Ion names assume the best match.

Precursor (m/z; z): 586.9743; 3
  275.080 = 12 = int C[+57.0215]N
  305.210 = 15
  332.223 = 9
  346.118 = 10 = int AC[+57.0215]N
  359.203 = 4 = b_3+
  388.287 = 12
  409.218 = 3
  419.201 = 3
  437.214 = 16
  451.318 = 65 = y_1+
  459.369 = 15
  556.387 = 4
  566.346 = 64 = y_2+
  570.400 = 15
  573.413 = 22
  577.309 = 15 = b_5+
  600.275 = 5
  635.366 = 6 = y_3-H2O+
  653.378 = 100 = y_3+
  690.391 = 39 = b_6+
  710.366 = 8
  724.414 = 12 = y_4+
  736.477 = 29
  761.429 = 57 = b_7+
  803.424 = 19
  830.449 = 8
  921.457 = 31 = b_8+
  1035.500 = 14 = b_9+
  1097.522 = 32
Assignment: TTRFALAC[+57.0215]NASDK[+304.2071]
Match probability: 99%
Other contenders: nothing close
Chemical formula: C68[13C]7H124N20[15N]2O24S; Calculated mass: 1757.9055 Da; Explained intensity: 67%; Bond coverage: 9 of 12; From protein: Replication factor C subunit 2 (RFC2, P35250); Location: 164-176; Measured neutral mass: 1757.901 Da; Order not shown by the fragments: T1-R3, F4-A5

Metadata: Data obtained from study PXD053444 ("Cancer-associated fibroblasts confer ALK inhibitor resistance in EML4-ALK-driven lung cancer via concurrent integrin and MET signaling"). The sample was sourced from Homo sapiens. Recorded for this sample: run type: fraction series; extract: whole proteome (no phospho-enrichment); tmt channels: vehicle (DMSO) or ALK inhibitor (AL1), monoculture or coculture with fibroblasts, 4 replicates each; fraction: 11. For digestion, trypsin was used. Which instrument? Q Exactive.